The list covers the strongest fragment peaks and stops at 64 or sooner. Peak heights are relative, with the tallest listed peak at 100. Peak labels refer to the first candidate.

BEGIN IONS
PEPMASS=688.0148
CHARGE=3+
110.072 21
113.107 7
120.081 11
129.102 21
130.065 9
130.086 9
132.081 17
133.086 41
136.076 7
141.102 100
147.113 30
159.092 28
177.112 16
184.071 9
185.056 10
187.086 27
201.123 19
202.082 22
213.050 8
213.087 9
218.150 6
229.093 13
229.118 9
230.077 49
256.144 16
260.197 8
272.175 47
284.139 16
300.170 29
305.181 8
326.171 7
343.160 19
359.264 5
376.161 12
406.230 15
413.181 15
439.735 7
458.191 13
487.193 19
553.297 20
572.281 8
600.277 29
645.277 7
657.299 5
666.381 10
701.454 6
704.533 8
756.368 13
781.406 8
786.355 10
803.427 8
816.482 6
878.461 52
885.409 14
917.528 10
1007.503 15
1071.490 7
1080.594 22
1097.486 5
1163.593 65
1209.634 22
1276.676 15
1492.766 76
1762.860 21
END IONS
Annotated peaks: 110.072 = imm. H, 120.081 = imm. F, 129.102 = y1-H2O, 130.086 = y1-NH3, 136.076 = imm. Y, 147.113 = y1, 159.092 = imm. W, 201.123 = y2-NH3, 218.150 = y2, 272.175 = a2, 300.170 = b2, 305.181 = y3, 326.171 = VEP internal, 406.230 = y4, 439.735 = y8++, 487.193 = GYEH internal, 553.297 = y5, 666.381 = y6, 781.406 = y7, 786.355 = b6, 878.461 = y8, 1007.503 = y9, 1163.593 = y11, 1276.676 = y12, 1762.860 = y16
Call: LWGYEHLGVEPDIFTSAK (0.99)
Calculated monoisotopic mass: 2061.0207 Da
Cleavages seen: 12 of 17
Protein match: Acetylornithine aminotransferase (argD, P73133)
Residues: 263-280
Organism: Synechocystis sp.
Precursor neutral mass: 2061.023 Da

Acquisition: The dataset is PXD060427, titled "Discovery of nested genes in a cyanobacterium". Source organism: Synechocystis sp. PCC 6803. Sample details: strain: PCC 6803; material: cells; genotype: wild type with plasmid pVZ322S expressing Slr1079-3xFLAG; treatment: bait: Slr1079-3xFLAG; time: 24 h after rhamnose induction; medium: CD medium (high-density cultivation); extract: anti-FLAG co-immunoprecipitation eluate. Protein digestion was performed with trypsin. MS/MS acquired on Q Exactive HF. Multiply charged fragments may be listed at their singly charged m/z, since the data were charge-deconvoluted.